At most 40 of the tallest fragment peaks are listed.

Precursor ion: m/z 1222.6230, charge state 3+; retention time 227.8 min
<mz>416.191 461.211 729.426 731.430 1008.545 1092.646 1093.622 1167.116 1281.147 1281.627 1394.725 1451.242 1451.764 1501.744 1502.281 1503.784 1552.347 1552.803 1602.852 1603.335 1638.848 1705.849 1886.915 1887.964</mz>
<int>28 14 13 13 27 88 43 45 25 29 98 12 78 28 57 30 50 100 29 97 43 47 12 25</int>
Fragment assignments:
731.430	y7
1503.784	y14
1281.147	y25^2
1451.764	y28^2 +LN[Deamidated]L
1502.281	y29^2 +T
1552.803	y30^2 +T
1603.335	y31^2 +T
1638.848	y32^2 +A
461.211	b5
Best candidate: AGFNATTTLN[Deamidated]LNDFGIKGPGATSQTLDLDISVEGVK (0.15) / AGFNATTTLNLNDFGIKGPGATSQ[Deamidated]TLDLDISVEGVK (0.15)
Same sequence; the site is what is uncertain.
Observed mass: 3664.847 Da

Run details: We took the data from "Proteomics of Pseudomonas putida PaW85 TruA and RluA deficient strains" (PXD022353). Sample species: Pseudomonas putida KT2440. Sample details: strain: PaW85 (KT2440 isogenic); material: whole cells; genotype: wild type; medium: M9 glucose + casamino acids; time: mid-log phase. The protease used was trypsin. What were the spectra measured on? LTQ Orbitrap XL.